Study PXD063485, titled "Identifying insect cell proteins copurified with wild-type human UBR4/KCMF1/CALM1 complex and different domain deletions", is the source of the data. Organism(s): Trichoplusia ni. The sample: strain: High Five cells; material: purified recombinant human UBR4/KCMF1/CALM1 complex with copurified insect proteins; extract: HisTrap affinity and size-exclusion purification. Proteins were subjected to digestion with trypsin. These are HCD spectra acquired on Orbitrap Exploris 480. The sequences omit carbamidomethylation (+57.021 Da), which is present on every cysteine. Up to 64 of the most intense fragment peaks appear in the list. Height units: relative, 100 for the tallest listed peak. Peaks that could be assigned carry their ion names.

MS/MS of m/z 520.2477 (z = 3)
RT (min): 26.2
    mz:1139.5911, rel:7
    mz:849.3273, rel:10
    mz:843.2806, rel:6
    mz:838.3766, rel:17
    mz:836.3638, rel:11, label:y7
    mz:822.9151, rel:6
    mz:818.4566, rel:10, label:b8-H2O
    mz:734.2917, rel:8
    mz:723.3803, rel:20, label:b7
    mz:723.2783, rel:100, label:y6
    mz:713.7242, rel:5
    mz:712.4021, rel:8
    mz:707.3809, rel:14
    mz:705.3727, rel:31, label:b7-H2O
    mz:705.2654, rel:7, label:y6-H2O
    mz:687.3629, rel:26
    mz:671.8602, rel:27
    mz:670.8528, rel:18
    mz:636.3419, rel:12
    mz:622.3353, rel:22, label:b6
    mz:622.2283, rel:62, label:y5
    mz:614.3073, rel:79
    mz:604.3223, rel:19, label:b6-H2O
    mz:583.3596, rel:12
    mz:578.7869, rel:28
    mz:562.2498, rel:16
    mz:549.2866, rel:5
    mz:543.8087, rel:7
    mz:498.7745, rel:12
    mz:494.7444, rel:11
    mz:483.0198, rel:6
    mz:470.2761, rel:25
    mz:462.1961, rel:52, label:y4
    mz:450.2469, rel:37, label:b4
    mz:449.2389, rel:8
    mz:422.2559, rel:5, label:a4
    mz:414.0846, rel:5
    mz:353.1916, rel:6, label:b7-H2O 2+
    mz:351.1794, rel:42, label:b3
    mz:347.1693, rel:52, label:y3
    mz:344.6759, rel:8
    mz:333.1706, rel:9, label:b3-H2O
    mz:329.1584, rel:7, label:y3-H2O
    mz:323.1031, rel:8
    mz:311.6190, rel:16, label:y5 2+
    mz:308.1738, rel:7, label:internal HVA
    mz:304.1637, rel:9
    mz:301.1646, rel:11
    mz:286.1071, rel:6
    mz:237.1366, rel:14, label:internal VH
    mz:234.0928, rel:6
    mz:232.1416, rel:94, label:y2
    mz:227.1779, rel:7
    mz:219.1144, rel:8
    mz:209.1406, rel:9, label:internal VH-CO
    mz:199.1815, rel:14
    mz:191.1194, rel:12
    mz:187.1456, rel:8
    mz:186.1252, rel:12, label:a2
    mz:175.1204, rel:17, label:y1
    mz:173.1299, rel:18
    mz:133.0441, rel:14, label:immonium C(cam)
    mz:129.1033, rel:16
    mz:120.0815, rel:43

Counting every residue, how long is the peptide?
Length: 14 residues.

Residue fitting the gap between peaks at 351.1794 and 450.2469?
The gap amounts to 99.0675; the matching residue is valine (V) at residue mass 99.0684.

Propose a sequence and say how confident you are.
NVHVATTITCDN(+0.98)GR
Match probability: 99%

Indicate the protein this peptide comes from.
Calsyntenin-1 (LOC113495942, A0A7E5VQW4), residues 583 to 596.